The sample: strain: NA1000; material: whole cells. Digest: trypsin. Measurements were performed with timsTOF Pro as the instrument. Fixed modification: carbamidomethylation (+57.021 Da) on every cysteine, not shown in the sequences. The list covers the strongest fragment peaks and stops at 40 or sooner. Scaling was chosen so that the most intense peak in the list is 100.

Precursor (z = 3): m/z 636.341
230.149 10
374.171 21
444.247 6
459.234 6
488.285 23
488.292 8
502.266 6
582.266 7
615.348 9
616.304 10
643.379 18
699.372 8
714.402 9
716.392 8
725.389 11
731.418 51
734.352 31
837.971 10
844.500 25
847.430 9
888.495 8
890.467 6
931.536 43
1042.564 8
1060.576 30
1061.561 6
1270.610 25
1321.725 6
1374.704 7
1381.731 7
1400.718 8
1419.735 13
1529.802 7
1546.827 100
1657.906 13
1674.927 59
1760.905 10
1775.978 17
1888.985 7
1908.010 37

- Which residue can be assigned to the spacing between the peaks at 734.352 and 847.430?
  The residue matching the gap of 113.078 is leucine or isoleucine (L/I), residue mass 113.084.

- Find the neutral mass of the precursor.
  It comes to 1906.001 Da, via (m/z − 1.00728) × 3.

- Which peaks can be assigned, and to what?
  488.285 = y4, 731.418 = y6 +SR, 844.500 = y7 +L, 931.536 = y8 +S, 1060.576 = y9 +E, 725.389 = y12^2+ +EFI, 1546.827 = y13 +P, 1674.927 = y14 +K, 837.971 = y14^2+, 1775.978 = y15 +T, 888.495 = y15^2+, 734.352 = b6, 847.430 = b7 +I, 1419.735 = b12, 1760.905 = b15 +PPF, 714.402 = y6-17, 1042.564 = y9-18, 716.392 = y12-18^2+, 1529.802 = y13-17, 1657.906 = y14-17, 230.149 = internal-TK, 374.171 = internal-PEF, 502.266 = internal-KPEF

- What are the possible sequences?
  MTKPEFIESLSRPPFK (prob. 0.99)